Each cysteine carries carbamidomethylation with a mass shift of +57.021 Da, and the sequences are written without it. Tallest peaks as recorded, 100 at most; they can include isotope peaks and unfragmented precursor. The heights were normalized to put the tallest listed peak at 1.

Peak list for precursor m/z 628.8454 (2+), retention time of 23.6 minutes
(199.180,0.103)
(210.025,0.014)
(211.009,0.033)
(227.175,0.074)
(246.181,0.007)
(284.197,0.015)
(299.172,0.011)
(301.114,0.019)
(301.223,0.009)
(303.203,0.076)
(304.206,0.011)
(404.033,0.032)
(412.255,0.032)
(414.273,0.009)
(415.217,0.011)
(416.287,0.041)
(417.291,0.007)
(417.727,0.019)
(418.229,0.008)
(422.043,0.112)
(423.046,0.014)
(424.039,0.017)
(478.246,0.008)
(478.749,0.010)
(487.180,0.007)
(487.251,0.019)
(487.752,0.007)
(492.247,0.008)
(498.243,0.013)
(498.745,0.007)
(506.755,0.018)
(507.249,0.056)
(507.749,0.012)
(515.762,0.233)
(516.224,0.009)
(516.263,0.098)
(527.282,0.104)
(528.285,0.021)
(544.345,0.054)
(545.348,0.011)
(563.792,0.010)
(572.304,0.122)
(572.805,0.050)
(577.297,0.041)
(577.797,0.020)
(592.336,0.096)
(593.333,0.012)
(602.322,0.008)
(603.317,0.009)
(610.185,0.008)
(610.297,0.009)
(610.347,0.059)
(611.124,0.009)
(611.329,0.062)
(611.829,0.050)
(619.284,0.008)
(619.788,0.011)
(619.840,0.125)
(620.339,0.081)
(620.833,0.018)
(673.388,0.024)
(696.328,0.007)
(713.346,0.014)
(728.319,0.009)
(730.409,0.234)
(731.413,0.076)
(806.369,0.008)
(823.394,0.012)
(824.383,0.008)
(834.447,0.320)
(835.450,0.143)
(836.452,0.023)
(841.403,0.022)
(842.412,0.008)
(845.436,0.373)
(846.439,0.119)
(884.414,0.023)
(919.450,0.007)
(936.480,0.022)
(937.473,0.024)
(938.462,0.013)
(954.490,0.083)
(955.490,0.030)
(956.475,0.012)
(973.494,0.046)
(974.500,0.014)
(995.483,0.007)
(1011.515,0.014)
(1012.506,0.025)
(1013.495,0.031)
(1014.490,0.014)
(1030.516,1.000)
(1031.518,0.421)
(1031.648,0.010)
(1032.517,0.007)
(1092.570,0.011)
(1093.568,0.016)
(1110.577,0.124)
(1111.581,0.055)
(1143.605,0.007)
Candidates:
- LIGQDGEQIGVK [confident]
Mods: none | Formula: C54H93N15O19 | Precursor mass error: -0.8 ppm | Intensity explained: 76% | Bond coverage: 11 of 11 | Source protein: Translation initiation factor IF-3 (infC, P65139) | Neutral mass: 1255.676 Da | Residues the ladder does not order: none
Explained peaks: 199.18 -> a2, 227.18 -> b2, 246.18 -> y2, 284.20 -> b3, 299.17 -> internal IGQ, 301.11 -> internal GQD, 303.20 -> y3, 304.21 -> y3 isotope, 412.26 -> b4, 416.29 -> y4, 417.29 -> y4 isotope, 478.25 -> y9-H2O++, 487.25 -> y9++, 487.75 -> y9++ isotope, 506.76 -> y10-H2O++, 507.25 -> y10-NH3++, 507.75 -> y10-NH3++ isotope, 515.76 -> y10++, 516.26 -> y10++ isotope, 527.28 -> b5, 528.29 -> b5 isotope, 544.35 -> y5, 545.35 -> y5 isotope, 563.79 -> y11-NH3++, 572.30 -> y11++, 572.81 -> y11++ isotope, 619.84 -> p-H2O++, 620.34 -> p-H2O++ isotope, 673.39 -> y6, 713.35 -> b7, 730.41 -> y7, 731.41 -> y7 isotope, 823.39 -> b8-H2O, 824.38 -> b8-NH3, 841.40 -> b8, 842.41 -> b8 isotope, 845.44 -> y8, 846.44 -> y8 isotope, 936.48 -> b9-H2O, 954.49 -> b9, 955.49 -> b9 isotope, 956.48 -> y9-NH3, 973.49 -> y9, 974.50 -> y9 isotope, 1011.52 -> b10, 1012.51 -> y10-H2O, 1013.50 -> y10-NH3, 1014.49 -> y10-NH3 isotope, 1030.52 -> y10, 1031.52 -> y10 isotope, 1032.52 -> y10 2nd isotope, 1092.57 -> b11-H2O, 1110.58 -> b11, 1111.58 -> b11 isotope, 1143.61 -> y11

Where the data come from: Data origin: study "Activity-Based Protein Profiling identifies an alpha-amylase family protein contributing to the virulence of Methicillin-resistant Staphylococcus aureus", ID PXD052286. Derived from Staphylococcus aureus. Sample details: strain: USA300 JE2; material: cells; medium: tryptic soy agar with 100 mM MgCl2; time: 24 h growth; extract: streptavidin enrichment of probe-labelled proteins. Enzyme: trypsin. Instrument: LTQ Orbitrap (fragmentation by CID).